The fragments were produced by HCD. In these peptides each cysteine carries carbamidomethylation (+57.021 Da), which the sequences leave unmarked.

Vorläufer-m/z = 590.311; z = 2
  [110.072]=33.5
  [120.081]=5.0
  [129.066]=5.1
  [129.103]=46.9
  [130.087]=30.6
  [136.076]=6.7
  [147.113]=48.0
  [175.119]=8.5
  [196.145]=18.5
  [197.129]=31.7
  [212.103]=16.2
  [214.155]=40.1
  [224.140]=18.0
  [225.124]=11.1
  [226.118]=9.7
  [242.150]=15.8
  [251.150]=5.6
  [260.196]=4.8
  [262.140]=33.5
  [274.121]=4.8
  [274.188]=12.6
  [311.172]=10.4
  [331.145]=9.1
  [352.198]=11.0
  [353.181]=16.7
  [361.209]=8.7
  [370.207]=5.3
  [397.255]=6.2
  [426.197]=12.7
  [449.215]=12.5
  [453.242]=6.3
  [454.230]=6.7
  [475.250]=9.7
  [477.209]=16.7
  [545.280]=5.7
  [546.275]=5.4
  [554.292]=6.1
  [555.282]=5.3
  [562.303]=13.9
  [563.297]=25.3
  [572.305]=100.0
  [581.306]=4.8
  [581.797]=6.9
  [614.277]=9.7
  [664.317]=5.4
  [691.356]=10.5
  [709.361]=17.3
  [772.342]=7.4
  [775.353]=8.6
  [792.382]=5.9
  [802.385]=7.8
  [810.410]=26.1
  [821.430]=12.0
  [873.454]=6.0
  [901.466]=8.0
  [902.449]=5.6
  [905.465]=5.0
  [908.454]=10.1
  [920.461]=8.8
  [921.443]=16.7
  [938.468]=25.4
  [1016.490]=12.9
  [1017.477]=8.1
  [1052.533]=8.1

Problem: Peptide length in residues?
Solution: Number of residues: 10.

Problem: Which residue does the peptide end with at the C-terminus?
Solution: Lysine, K.

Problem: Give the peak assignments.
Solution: y5 at 572.305 | y1 at 147.113 | y1-H2O at 129.103 | a2 at 214.155 | y2 at 262.140 | H immonium at 110.072 | y1-NH3 at 130.087 | y7 at 810.410 | y8 at 938.468 | b2-H2O at 224.140 | y6 at 709.361 | y8-NH3 at 921.443 | PN internal at 212.103 | b2 at 242.150 | b9-NH3 at 1016.490 | PNVD internal at 426.197 | b2-NH3 at 225.124 | b3-H2O at 352.198 | y6-H2O at 691.356 | PNV internal at 311.172 | y4 at 475.250 | y8-H2O at 920.461 | y3 at 361.209 | b7-NH3 at 802.385 | precursor-NH3^2 at 581.797 | b4-NH3 at 454.230 | b4-H2O at 453.242 | y5-H2O at 554.292 | y5-NH3 at 555.282 | b3 at 370.207 | precursor-H2O^2 at 581.306

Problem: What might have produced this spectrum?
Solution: QLQTHPNVDK
Confidence in the match: 99%
Could also be: none

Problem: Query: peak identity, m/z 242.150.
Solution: At m/z 242.150: b2, corresponding to the first 2 residues (QL), charge 1+.

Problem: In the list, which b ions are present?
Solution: b2 and b3.